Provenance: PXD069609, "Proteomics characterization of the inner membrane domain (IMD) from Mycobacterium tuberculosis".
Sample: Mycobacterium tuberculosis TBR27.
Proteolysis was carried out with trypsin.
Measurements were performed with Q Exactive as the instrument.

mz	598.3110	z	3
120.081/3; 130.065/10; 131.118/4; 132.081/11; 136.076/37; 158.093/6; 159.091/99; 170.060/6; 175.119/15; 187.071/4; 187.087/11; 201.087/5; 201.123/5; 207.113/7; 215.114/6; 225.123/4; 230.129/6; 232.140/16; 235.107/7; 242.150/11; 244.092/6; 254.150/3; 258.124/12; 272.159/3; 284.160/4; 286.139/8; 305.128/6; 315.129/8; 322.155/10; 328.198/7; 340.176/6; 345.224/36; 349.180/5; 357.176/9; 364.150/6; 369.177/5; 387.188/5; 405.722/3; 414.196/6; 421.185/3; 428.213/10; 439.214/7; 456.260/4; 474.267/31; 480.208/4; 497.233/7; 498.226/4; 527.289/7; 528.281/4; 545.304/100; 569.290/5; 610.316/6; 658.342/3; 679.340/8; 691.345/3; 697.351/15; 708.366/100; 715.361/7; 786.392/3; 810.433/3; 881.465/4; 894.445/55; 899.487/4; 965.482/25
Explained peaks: y1+ at 175.119, y2+ at 232.140, y3+ at 345.224, y4+ at 474.267, y5+ at 545.304, y6+ at 708.366, y7+ at 894.445, y8+ at 965.482, b2+ at 242.150, b3+ at 357.176, b4+ at 428.213, b7+ at 715.361, b9+ at 899.487, y1-NH3+ at 158.093, y2-NH3+ at 215.114, y3-NH3+ at 328.198, y4-H2O+ at 456.260, y5-NH3+ at 528.281, y6-NH3+ at 691.345, y7-NH3++ at 439.214, b2-NH3+ at 225.123, b6-H2O+ at 610.316, b7-H2O+ at 697.351, b8-H2O+ at 810.433, b9-H2O+ at 881.465, internal DA at 187.071, internal AE at 201.087, internal VT at 201.123, internal YA-CO at 207.113, internal AW-CO at 230.129, internal YA at 235.107, internal QD at 244.092, internal AVT-H2O at 254.150, internal AW at 258.124, internal AVT at 272.159, internal DAV at 286.139, internal QDA at 315.129, internal YAE at 364.150, internal DAVT at 387.188, internal QDAV at 414.196, internal AWY at 421.185, imm. Y at 136.076, imm. W at 159.091
Candidates:
1. IQDAVTSLAWYAELGR [high]
PTMs: none | Calculated monoisotopic mass: 1791.9155 Da | Precursor mass error: -2.4 ppm | Share of listed intensity explained: 85% | Bonds covered: 12 of 15 | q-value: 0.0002 | From protein: Biotin-dependent long chain acyl-coenzyme A carboxylase beta4 subunit (accD4, O53578) | Residues: 138-153 | Taxon: Mycobacterium tuberculosis | Residues the ladder does not order: I1-Q2, V5-S7